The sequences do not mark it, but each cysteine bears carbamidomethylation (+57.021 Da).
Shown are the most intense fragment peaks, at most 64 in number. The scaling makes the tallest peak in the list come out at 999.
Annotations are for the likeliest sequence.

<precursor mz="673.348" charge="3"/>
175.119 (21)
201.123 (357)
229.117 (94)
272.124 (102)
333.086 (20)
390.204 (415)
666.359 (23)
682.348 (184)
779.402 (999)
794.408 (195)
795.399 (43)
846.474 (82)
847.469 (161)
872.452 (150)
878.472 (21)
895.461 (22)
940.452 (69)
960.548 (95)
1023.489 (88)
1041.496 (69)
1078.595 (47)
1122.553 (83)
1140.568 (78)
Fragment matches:
175.119,y1+
682.348,y6+
779.402,y7+
390.204,y7++
878.472,y8+
1078.595,y10+
895.461,y16++
229.117,b2+
940.452,b8+
1041.496,b9+
1140.568,b10+
1023.489,b9-H2O+
1122.553,b10-H2O+
201.123,a2+
Call: DLFEAQHVTVVPGSYLSR
Chance of being right: 0.90
Not ruled out: nothing close
Modifications: none
Chemical formula: C91H140N24O28
Backbone bonds with an ion: 7 of 17
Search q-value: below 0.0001
Taxon: Pseudomonas putida
Residues whose order the peaks leave open: D1-L2, F3-V8, G13-S17

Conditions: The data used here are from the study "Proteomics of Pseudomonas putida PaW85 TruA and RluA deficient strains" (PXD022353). Material from Pseudomonas putida KT2440 was analysed. Sample conditions: strain: PaW85 (KT2440 isogenic); material: whole cells; genotype: wild type; medium: M9 glucose + casamino acids; time: mid-log phase. The protein sample was treated with trypsin for digestion. Data acquired on LTQ Orbitrap XL.